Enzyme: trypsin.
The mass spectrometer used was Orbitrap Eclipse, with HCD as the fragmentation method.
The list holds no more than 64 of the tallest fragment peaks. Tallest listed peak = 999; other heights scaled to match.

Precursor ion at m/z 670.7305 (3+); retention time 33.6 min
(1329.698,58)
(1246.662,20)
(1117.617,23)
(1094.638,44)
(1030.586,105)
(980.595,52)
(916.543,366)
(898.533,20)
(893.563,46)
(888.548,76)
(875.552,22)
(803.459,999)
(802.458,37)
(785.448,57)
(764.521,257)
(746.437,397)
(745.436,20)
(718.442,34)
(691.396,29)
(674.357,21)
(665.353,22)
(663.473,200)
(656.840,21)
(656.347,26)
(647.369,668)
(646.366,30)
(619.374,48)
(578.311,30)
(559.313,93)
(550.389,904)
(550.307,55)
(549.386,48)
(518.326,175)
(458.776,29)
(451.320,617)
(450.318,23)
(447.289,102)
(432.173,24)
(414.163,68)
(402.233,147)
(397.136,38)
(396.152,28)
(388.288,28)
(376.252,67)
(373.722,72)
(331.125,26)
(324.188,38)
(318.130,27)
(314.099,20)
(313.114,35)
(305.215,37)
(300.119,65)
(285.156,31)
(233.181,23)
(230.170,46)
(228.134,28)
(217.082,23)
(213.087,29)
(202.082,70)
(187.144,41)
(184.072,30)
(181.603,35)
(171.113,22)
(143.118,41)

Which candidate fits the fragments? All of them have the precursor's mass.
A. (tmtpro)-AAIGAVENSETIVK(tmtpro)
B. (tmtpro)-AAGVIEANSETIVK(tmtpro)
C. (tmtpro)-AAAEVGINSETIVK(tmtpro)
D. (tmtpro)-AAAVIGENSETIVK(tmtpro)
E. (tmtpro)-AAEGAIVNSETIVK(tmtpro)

Choice C ((tmtpro)-AAAEVGINSETIVK(tmtpro)).

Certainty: near certain, 99%
Annotation:
143.118: GI-CO internal
171.113: GI internal
184.072: NS-H2O internal
202.082: NS internal
217.082: SE internal
228.134: IN internal
285.156: GIN internal
300.119: SET-H2O internal
305.215: cleaved tag
313.114: NSE-H2O internal
318.130: SET internal
331.125: NSE internal
376.252: b1
432.173: NSET internal
447.289: b2
451.320: y1
518.326: b3
550.389: y2
619.374: a4
647.369: b4
663.473: y3
718.442: a5
746.437: b5
764.521: y4
785.448: b6-H2O
803.459: b6
875.552: y5-H2O
888.548: a7
893.563: y5
898.533: b7-H2O
916.543: b7
980.595: y6
1030.586: b8
1094.638: y7
1117.617: b9
1246.662: b10
1329.698: b11-H2O